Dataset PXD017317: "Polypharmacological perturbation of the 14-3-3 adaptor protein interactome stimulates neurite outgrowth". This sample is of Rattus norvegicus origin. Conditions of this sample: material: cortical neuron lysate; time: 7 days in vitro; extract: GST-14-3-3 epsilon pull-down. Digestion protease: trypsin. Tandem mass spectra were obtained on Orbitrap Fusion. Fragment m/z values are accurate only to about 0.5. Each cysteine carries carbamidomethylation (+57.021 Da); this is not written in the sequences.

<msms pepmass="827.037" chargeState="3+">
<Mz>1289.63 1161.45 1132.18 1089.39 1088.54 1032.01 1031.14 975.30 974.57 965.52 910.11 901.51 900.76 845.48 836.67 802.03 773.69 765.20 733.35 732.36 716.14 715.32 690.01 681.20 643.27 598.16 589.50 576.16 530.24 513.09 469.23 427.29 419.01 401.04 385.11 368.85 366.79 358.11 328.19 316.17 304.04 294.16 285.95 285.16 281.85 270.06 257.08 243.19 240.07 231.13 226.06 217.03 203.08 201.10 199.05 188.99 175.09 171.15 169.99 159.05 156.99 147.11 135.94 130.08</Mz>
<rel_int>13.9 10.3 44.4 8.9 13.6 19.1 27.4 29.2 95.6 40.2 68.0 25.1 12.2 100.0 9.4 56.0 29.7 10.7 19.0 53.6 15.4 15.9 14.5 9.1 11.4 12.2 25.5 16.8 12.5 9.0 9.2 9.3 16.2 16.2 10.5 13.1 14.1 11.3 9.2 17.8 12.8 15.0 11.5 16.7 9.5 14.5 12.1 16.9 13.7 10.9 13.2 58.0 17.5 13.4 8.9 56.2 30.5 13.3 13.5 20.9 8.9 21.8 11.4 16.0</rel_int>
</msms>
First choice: SESDLEESGPAAEWSGDGSGSLRR
Posterior probability: 0.99
Chemical formula: C100H155N31O43 | Calculated monoisotopic mass: 2478.0895 Da | Share of listed intensity explained: 54% | Bond coverage: 10 of 23
Assignments: y1+ (175.09), y7+ (732.36), y7++ (366.79), y16++ (802.03), y17++ (845.48), y18++ (910.11), y19++ (974.57), y20++ (1031.14), y21++ (1088.54), y22++ (1132.18), b2+ (217.03), b3+ (304.04), b4+ (419.01), b20++ (975.30), y7-NH3+ (715.32), b2-H2O+ (199.05), b4-H2O+ (401.04), a2+ (188.99), W immonium (159.05), y7+ isotope (733.35)